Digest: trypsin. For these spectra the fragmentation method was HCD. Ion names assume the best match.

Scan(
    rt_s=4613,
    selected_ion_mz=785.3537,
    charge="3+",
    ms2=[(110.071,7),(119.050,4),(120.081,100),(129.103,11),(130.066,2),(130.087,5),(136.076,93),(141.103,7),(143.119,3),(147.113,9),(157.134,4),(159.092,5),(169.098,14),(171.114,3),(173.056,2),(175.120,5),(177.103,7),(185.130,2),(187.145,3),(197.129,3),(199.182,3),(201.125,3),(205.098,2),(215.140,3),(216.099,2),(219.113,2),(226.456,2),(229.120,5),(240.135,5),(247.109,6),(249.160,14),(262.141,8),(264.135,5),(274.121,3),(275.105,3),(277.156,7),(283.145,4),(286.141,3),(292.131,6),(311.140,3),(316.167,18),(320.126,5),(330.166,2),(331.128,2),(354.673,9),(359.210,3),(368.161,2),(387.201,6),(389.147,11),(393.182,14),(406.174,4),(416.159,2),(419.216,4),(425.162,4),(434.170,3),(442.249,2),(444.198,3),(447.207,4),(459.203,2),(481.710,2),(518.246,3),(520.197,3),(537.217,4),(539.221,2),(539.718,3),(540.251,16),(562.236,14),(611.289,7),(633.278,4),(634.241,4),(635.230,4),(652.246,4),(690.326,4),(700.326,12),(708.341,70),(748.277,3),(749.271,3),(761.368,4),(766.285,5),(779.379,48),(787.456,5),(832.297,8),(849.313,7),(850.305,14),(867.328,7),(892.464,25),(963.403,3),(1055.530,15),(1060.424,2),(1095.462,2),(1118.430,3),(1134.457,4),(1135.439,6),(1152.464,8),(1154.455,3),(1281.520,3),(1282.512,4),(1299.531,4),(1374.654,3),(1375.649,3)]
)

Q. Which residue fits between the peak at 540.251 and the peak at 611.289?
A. The peaks are 71.038 apart, matching alanine (A) with residue mass 71.037.

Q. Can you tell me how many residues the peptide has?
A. It contains 20 residues.

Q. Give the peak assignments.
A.
| m/z | ion |
|---|---|
| 147.113 | y1 |
| 262.141 | y2 |
| 393.182 | y3 |
| 540.251 | y4 |
| 611.289 | y5 |
| 708.341 | y6 |
| 354.673 | y6++ |
| 779.379 | y7 |
| 892.464 | y8 |
| 1055.530 | y9 |
| 1374.654 | y12 |
| 292.131 | b2 |
| 406.174 | b3 |
| 537.217 | b4 |
| 652.246 | b5 |
| 766.285 | b6 |
| 867.328 | b7 |
| 1152.464 | b10 |
| 1299.531 | b11 |
| 129.103 | y1-H2O |
| 130.087 | y1-NH3 |
| 690.326 | y6-H2O |
| 761.368 | y7-H2O |
| 274.121 | b2-H2O |
| 275.105 | b2-NH3 |
| 389.147 | b3-NH3 |
| 748.277 | b6-H2O |
| 850.305 | b7-NH3 |
| 1134.457 | b10-H2O |
| 1135.439 | b10-NH3 |
| 1281.520 | b11-H2O |
| 1282.512 | b11-NH3 |
| 264.135 | a2 |
| 141.103 | internal AP-CO |
| 157.134 | internal IA-CO |
| 169.098 | internal AP |
| 173.056 | internal DG |
| 177.103 | internal GF-CO |
| 185.130 | internal IA |
| 187.145 | internal TL-CO |
| 197.129 | internal TL-H2O |
| 201.125 | internal LD-CO |
| 205.098 | internal GF |
| 215.140 | internal TL |
| 216.099 | internal NT |
| 219.113 | internal AF |
| 229.120 | internal LD |
| 240.135 | internal APA |
| 249.160 | internal YI-CO |
| 277.156 | internal YI |
| 283.145 | internal FY-CO |
| 286.141 | internal LDG |
| 311.140 | internal FY |
| 316.167 | internal PAF |
| 320.126 | internal DGF |
| 330.166 | internal TLD |
| 331.128 | internal DNT |
| 368.161 | internal GFY |
| 447.207 | internal PAFM |
| 562.236 | internal PAFMD |
| 120.081 | immonium F |
| 136.076 | immonium Y |
| 1375.649 | y12 M+1 |

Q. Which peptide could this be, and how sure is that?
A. QYNMDNTLDGFYIAPAFMDK [99%]

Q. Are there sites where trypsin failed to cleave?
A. No missed cleavages.